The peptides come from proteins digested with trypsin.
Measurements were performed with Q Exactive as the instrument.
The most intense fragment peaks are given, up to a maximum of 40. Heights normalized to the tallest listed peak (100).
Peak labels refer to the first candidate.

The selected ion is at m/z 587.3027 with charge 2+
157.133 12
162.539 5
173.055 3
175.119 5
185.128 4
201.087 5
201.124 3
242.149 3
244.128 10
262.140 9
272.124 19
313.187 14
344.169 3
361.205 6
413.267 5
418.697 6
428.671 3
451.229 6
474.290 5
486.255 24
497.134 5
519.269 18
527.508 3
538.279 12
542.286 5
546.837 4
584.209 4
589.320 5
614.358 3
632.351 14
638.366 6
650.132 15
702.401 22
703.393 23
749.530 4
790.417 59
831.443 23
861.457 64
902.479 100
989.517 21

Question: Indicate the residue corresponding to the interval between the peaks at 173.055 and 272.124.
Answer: The spacing of 99.069 matches valine (V), whose residue mass is 99.068.

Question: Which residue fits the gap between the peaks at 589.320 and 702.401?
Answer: Difference 113.081, in line with leucine or isoleucine (L/I) (residue mass 113.084).

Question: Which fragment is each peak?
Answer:
262.14  y2 +DK
361.21  y3 +V
474.29  y4 +I
589.32  y5 +D
702.40  y6 +I
831.44  y7 +E
902.48  y8 +A
173.06  b2 +DG
272.12  b3 +V
244.13  a3

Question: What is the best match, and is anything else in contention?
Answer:
- DGVAEIDIVDK (99%)
Likely co-fragmented peptide: ALQASALSAWR, 2+, precursor 587.32. Ions: y1 175.12, b2 185.13, b3 313.19, y4 519.27, y5 632.35, y7 790.42, y8 861.46, y9 989.52